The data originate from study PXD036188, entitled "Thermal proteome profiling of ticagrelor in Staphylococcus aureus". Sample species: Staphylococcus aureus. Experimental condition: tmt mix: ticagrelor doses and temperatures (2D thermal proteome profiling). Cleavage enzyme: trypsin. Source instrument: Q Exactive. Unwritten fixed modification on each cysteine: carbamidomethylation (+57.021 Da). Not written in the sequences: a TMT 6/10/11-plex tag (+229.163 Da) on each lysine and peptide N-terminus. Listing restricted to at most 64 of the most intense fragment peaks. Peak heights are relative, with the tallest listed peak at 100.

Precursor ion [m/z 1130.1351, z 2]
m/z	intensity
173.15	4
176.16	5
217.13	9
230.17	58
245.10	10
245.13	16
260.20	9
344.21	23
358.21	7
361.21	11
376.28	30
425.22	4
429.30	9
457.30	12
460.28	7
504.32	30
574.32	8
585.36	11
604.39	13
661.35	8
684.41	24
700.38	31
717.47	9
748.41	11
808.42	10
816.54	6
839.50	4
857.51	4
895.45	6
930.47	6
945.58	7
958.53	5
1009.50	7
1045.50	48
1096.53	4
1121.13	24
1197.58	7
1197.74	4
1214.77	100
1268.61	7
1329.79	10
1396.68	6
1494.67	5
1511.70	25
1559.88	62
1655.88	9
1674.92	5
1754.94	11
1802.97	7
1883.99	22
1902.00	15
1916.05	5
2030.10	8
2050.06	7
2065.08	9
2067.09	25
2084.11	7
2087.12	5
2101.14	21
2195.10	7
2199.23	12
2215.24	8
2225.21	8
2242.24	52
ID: NIQDTEDLREVIVEK [almost certain, 99%]
Formula: C92[13C]8H169N23[15N]2O33; Precursor error: +1.4 ppm; Matched intensity: 55%; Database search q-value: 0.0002; Neutral mass: 2258.256 Da; Order not shown by the fragments: T5-E6, L8-R9
Peak labels:
ion	m/z
tag ion	230.17
b1	344.21
y1	376.28
a2	429.30
b2	457.30
b3	585.36
y3	604.39
b4	700.38
y4	717.47
y5	816.54
b6	930.47
y6	945.58
y14(2+)	958.53
b7	1045.50
p-18(2+)	1121.13
y8-17	1197.74
y8	1214.77
y9	1329.79
y11	1559.88
b12	1655.88
y12	1674.92
b13	1754.94
y13	1802.97
b14	1883.99
y14	1916.05